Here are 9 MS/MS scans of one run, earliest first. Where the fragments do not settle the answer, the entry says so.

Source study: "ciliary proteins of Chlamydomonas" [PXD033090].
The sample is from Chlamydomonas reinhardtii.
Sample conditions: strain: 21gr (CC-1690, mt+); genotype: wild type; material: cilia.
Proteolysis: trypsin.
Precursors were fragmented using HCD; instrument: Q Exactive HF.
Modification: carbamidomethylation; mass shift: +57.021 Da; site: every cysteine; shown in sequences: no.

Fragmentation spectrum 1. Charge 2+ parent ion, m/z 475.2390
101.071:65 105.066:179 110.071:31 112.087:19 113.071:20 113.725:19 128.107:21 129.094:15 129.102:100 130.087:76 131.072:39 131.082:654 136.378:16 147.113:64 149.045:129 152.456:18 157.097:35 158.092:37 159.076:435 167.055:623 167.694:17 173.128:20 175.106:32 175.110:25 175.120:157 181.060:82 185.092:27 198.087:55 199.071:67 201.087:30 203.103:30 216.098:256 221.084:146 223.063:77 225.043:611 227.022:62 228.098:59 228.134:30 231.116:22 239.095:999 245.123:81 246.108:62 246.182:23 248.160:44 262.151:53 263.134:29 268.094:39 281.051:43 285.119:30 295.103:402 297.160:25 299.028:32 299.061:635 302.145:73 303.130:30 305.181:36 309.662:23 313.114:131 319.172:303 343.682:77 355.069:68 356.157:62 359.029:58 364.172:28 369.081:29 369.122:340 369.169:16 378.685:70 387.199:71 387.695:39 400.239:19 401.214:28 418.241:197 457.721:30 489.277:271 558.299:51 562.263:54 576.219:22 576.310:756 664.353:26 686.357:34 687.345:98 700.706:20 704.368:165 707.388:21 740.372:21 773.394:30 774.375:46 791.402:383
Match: SASQSAVGSR (confidence 0.99)
Mods: none
Calculated mass: 948.4625 Da
Error: +1.0 ppm
Bond coverage: 8 of 9
Peak identities: 175.12 [y(1)], 262.15 [y(2)], 319.17 [y(3)], 418.24 [y(4)], 489.28 [y(5)], 576.31 [y(6)], 704.37 [y(7)], 791.40 [y(8)], 159.08 [b(2)], 246.11 [b(3)], 158.09 [y(1)-NH3], 245.12 [y(2)-NH3], 302.15 [y(3)-NH3], 401.21 [y(4)-NH3], 558.30 [y(6)-H2O], 686.36 [y(7)-H2O], 687.35 [y(7)-NH3], 343.68 [y(7)-H2O²⁺], 773.39 [y(8)-H2O], 774.38 [y(8)-NH3], 387.20 [y(8)-H2O²⁺], 228.10 [b(3)-H2O], 356.16 [b(4)-H2O], 131.08 [a(2)], 228.13 [internal AVG], 285.12 [internal SQS-H2O], 303.13 [internal SQS], 101.07 [imm. Q], 112.09 [imm. R-NH3]

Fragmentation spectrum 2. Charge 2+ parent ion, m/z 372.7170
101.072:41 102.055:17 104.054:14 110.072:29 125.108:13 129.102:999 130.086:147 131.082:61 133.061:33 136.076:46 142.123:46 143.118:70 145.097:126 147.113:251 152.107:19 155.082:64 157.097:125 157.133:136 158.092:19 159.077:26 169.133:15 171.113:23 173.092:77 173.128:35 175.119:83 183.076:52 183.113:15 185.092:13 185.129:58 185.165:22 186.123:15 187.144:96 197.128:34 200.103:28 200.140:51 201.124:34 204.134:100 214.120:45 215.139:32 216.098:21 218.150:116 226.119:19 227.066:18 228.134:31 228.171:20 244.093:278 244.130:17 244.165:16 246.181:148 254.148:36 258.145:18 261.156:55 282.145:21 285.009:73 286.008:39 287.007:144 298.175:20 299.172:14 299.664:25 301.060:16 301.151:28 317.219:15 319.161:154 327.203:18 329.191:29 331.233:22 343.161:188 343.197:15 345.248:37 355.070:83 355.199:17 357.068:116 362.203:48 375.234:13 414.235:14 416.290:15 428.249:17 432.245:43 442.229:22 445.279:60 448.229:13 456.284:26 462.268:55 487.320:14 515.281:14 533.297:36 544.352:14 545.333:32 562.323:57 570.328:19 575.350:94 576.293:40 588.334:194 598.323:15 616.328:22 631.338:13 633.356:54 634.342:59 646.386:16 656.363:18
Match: EAAAALAK (confidence 0.70) / AQLDVAK (confidence 0.15)
Peak identities for the first candidate: 147.11 [y(1)], 218.15 [y(2)], 331.23 [y(3)], 343.16 [b(4)], 598.32 [b(7)], 129.10 [y(1)-H2O], 130.09 [y(1)-NH3], 200.14 [y(2)-H2O], 201.12 [y(2)-NH3], 456.28 [y(5)-NH3], 183.08 [b(2)-H2O], 102.06 [a(1)], 173.09 [a(2)], 244.13 [a(3)], 570.33 [a(7)]

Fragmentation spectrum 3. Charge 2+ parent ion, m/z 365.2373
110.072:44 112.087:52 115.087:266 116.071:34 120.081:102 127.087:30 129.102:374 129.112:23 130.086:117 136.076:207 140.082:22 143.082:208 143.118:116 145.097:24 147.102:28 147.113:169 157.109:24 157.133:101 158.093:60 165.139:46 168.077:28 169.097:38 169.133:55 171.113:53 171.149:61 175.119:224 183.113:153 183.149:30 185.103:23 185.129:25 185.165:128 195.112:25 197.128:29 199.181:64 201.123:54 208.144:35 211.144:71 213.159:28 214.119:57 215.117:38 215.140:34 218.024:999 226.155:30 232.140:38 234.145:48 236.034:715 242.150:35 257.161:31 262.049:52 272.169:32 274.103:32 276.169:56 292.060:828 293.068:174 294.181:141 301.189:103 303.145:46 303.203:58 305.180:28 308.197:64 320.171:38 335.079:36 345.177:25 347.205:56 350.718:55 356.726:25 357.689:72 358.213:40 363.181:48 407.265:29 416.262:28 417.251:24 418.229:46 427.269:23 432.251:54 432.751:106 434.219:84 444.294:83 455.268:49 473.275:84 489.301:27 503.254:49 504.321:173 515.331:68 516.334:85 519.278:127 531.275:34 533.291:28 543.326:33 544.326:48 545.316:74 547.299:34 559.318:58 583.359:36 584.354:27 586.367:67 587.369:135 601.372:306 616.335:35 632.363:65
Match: no peptide assigned

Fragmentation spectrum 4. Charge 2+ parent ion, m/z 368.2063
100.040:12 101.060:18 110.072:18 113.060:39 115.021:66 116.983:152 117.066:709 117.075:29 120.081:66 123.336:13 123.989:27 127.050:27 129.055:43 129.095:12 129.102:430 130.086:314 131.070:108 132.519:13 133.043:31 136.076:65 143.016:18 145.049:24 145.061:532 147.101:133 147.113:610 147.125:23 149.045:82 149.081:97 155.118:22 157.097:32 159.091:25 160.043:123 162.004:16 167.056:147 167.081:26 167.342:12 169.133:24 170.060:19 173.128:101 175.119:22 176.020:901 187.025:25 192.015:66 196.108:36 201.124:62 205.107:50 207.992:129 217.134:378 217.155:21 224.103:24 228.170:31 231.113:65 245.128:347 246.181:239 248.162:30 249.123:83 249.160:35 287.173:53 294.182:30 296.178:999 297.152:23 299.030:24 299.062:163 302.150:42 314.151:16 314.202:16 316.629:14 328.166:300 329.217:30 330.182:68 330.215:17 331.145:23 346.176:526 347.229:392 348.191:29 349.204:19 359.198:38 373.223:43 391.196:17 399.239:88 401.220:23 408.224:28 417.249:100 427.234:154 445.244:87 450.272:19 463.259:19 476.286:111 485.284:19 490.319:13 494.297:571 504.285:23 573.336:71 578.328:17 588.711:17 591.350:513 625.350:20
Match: GSPFTVK (confidence 0.90)
Mods: none
Calculated mass: 734.3963 Da
Error: +2.4 ppm
Bond coverage: 5 of 6
Peak identities: 147.11 [y(1)], 246.18 [y(2)], 347.23 [y(3)], 494.30 [y(4)], 591.35 [y(5)], 296.18 [y(5)²⁺], 145.06 [b(2)], 129.10 [y(1)-H2O], 130.09 [y(1)-NH3], 228.17 [y(2)-H2O], 329.22 [y(3)-H2O], 476.29 [y(4)-H2O], 573.34 [y(5)-H2O], 287.17 [y(5)-H2O²⁺], 127.05 [b(2)-H2O], 224.10 [b(3)-H2O], 117.07 [a(2)], 359.20 [precursor-H2O²⁺], 173.13 [internal TV-CO], 201.12 [internal TV], 217.13 [internal PF-CO], 231.11 [internal FT-H2O], 245.13 [internal PF], 249.12 [internal FT], 328.17 [internal PFT-H2O], 330.18 [internal FTV-H2O], 346.18 [internal PFT], 348.19 [internal FTV], 445.24 [internal PFTV], 120.08 [imm. F]

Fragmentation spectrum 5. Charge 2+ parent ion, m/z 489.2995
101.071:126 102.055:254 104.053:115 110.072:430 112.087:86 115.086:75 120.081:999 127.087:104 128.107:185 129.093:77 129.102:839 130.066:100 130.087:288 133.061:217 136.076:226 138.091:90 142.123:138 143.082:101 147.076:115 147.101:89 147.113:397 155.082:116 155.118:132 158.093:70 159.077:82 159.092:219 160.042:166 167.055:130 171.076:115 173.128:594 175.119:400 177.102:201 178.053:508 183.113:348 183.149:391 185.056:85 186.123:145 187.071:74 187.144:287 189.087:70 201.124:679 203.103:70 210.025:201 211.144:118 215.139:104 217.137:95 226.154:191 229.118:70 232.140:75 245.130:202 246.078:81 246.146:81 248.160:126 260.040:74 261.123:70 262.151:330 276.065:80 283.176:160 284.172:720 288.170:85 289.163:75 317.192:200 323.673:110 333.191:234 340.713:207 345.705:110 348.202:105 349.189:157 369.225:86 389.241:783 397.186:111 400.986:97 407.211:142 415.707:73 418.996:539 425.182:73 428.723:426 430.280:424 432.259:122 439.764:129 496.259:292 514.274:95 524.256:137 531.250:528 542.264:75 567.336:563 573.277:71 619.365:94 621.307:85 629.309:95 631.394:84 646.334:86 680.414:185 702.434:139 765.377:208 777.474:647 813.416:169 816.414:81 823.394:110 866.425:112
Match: ISPLHLAAR (confidence 0.90)
Mods: none
Calculated mass: 976.5818 Da
Error: +2.7 ppm
Bond coverage: 6 of 8
Peak identities: 175.12 [y(1)], 317.19 [y(3)], 430.28 [y(4)], 567.34 [y(5)], 284.17 [y(5)²⁺], 680.41 [y(6)], 340.71 [y(6)²⁺], 777.47 [y(7)], 389.24 [y(7)²⁺], 201.12 [b(2)], 158.09 [y(1)-NH3], 183.11 [b(2)-H2O], 173.13 [a(2)], 348.20 [internal PLH], 110.07 [imm. H], 112.09 [imm. R-NH3]

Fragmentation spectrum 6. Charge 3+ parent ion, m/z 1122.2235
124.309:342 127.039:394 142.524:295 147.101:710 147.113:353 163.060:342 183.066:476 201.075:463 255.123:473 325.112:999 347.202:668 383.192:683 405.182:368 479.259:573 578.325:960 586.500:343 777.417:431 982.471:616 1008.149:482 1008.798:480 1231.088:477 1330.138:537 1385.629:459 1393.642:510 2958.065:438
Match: unidentified

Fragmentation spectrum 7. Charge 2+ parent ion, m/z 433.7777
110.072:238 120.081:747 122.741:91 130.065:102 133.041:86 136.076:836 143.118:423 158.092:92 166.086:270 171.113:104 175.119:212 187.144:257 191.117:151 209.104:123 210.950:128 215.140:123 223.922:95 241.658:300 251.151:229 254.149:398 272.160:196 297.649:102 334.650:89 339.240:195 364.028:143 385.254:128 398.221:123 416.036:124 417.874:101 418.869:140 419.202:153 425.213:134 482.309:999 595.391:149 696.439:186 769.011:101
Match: GLTLPPLR (confidence 0.90)
Mods: none
Calculated mass: 865.5385 Da
Error: +2.7 ppm
Bond coverage: 5 of 7
Peak identities: 175.12 [y(1)], 385.25 [y(3)], 482.31 [y(4)], 241.66 [y(4)²⁺], 595.39 [y(5)], 696.44 [y(6)], 171.11 [b(2)], 272.16 [b(3)], 158.09 [y(1)-NH3], 254.15 [b(3)-H2O], 143.12 [a(2)]

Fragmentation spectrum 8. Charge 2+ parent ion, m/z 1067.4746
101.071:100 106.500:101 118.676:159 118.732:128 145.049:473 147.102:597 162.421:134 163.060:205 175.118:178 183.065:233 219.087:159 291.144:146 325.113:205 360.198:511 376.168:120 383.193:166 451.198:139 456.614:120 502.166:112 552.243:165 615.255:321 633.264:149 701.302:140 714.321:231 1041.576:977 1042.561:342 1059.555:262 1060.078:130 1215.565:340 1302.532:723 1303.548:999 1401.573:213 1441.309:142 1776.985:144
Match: no peptide assigned

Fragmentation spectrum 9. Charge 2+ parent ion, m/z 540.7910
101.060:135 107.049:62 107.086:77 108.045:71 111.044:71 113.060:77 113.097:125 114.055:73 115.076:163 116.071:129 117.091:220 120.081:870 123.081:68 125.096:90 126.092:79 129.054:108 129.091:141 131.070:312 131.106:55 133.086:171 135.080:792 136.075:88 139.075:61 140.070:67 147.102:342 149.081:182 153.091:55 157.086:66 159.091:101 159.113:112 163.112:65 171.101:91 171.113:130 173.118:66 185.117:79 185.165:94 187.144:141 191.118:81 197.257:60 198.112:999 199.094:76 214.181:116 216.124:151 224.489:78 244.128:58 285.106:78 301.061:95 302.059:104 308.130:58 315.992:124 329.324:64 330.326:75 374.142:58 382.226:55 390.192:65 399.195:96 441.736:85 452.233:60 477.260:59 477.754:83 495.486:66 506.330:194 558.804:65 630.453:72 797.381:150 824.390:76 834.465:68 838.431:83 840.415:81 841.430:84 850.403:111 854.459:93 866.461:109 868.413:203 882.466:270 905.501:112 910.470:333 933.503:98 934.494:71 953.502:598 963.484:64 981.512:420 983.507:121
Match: unknown